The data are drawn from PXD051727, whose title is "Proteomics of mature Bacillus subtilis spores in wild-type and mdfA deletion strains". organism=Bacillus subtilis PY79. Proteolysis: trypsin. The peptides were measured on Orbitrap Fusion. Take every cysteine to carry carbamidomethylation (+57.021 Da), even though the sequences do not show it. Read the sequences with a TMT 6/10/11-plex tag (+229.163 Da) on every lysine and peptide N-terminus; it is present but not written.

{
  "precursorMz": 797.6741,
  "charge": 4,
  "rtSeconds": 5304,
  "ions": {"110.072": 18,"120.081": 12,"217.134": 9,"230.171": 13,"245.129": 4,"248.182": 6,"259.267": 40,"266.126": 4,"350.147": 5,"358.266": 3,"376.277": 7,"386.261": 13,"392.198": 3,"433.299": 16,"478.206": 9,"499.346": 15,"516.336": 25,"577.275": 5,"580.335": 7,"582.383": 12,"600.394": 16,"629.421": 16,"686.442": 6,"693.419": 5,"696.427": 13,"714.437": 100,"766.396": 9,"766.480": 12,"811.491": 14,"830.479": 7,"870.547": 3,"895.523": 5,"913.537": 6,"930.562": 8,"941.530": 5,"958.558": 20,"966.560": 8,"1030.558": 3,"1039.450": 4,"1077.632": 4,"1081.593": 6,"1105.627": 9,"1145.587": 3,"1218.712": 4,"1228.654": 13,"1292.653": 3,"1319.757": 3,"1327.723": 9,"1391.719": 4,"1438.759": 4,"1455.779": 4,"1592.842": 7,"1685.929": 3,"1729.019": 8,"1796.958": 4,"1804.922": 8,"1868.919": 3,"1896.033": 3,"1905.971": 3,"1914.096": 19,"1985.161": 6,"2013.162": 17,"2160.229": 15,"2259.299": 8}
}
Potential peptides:
  GVITNPFFLTPDHQVFDAEHLM[+15.9949]GK (99%)
PTMs: oxidation on M22; Monoisotopic mass: 3186.6578 Da; Error: +3.0 ppm; Explained intensity: 78%; From protein: Inosine-5'-monophosphate dehydrogenase (guaB, P21879); Protein positions: 94-117; Neutral mass: 3186.667 Da; Order not fixed by the main ion series: G1-V2, P11-Q14, A18-E19
Annotation: 110.072 [imm. H]; 120.081 [imm. F]; 217.134 [int(PF-CO)]; 230.171 [tag ion]; 245.129 [int(PF)]; 266.126 [int(HQ)]; 350.147 [int(PDH)]; 358.266 [a2]; 376.277 [y1]; 386.261 [b2]; 392.198 [int(PFF)]; 433.299 [y2]; 478.206 [int(PDHQ)]; 499.346 [b3]; 516.336 [y3-CH4SO]; 577.275 [int(PDHQV)]; 580.335 [y3]; 582.383 [b4-H2O]; 600.394 [b4]; 629.421 [y4-CH4SO]; 686.442 [a5]; 693.419 [y4]; 696.427 [b5-H2O]; 714.437 [b5]; 766.480 [y5-CH4SO]; 811.491 [b6]; 830.479 [y5]; 895.523 [y6-CH4SO]; 930.562 [a7]; 941.530 [b7-NH3]; 958.558 [b7]; 966.560 [y7-CH4SO]; 1030.558 [y7]; 1077.632 [a8]; 1081.593 [y8-CH4SO]; 1105.627 [b8]; 1145.587 [y8]; 1218.712 [b9]; 1228.654 [y9-CH4SO]; 1292.653 [y9]; 1319.757 [b10]; 1327.723 [y10-CH4SO]; 1391.719 [y10]; 1455.779 [y11-CH4SO]; 1592.842 [y12-CH4SO]; 1796.958 [b14]; 1804.922 [y14-CH4SO]; 1868.919 [y14]; 1896.033 [b15]; 1905.971 [y15-CH4SO]